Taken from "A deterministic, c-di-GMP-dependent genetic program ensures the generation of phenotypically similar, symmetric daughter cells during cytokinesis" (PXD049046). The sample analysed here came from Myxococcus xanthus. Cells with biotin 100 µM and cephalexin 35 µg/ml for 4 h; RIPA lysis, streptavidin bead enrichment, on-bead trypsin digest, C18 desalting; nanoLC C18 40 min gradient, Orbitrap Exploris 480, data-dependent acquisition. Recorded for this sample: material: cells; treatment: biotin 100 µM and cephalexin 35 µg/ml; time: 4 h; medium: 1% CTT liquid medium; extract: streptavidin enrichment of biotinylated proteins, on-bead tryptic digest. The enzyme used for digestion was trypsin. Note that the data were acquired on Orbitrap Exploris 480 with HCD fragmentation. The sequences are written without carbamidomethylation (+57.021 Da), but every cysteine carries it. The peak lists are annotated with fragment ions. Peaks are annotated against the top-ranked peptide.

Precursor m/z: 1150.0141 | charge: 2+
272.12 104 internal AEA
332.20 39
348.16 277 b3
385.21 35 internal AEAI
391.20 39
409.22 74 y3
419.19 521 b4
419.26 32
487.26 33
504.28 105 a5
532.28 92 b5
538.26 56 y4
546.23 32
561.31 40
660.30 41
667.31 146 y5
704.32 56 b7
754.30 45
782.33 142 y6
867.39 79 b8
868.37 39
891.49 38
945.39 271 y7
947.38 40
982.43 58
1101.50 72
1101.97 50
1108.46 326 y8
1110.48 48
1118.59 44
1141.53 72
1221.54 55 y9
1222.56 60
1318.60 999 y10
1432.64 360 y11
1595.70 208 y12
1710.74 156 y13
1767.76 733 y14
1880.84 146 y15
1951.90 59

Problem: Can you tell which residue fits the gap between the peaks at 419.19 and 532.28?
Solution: Difference 113.09, in line with leucine or isoleucine (L/I) (residue mass 113.08).

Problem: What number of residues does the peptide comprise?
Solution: 19 residues.

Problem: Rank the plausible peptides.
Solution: FAEAIGDYNPIYYDEEYAR, probability 0.99

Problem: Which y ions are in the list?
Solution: y3, y4, y5, y6, y7, y8, y9, y10, y11, y12, y13, y14 and y15.

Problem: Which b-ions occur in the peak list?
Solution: b3, b4, b5, b7 and b8.

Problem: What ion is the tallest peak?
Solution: Ion y10 is the peak at m/z 1318.60: the last 10 residues (PIYYDEEYAR), charge 1+.

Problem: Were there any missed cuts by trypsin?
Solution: No.